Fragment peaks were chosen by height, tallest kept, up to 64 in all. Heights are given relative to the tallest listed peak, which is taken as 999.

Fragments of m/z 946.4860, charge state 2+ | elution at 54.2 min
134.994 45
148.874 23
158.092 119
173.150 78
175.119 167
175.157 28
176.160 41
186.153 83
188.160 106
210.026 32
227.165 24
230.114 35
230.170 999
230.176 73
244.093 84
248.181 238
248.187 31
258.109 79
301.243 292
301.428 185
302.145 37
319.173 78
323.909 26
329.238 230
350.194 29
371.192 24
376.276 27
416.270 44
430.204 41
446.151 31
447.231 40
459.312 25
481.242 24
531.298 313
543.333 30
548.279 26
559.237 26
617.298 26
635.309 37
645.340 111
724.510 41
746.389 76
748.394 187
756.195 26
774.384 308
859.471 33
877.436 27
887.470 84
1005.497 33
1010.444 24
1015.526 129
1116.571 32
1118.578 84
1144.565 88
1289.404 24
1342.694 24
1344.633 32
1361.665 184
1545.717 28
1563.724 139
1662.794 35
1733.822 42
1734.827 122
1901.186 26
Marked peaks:
175.119	y1
319.173	y3
447.231	y4
548.279	y5
635.309	y6
748.394	y7
877.436	y8
1005.497	y9
1118.578	y10
1361.665	y12
1563.724	y14
329.238	b1
416.270	b2
531.298	b3
645.340	b4
774.384	b5
887.470	b6
1015.526	b7
1144.565	b8
158.092	y1-17
302.145	y3-17
430.204	y4-17
617.298	y6-18
1344.633	y12-17
1545.717	y14-18
301.243	a1
746.389	a5
859.471	a6
1116.571	a8
230.114	int. TQ
244.093	int. NE
258.109	int. QE
371.192	int. ELQ
446.151	int. SDNE
230.170	intact tag
Likeliest peptide: (tmt)-VSDNELQELSTQGSR
Match confidence: very high
PTMs: a TMT 6/10/11-plex tag on the N-terminus
Formula: C74[13C]4H131N22[15N]O31
Monoisotopic mass: 1890.9486 Da
Precursor mass error: +4.7 ppm
Backbone bonds with an ion: 13 of 14
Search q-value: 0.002
Source protein: Clusterin (Clu, Q06890)
Location: 25-39
Taxon: Mus musculus
Measured neutral mass: 1890.957 Da
Stretches of unproven order: G13-S14

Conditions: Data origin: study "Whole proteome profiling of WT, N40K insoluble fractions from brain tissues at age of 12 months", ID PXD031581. Sample source (organism): Mus musculus. Experimental condition: run type: fraction series; material: hippocampus; time: 12 months of age; extract: RIPA-insoluble fraction (8 M urea, 2% SDS); tmt mix: wild type and N40K transgenic; fraction: 25. The peptides result from digestion with trypsin. Mass spectrometer Q Exactive HF, fragmentation HCD.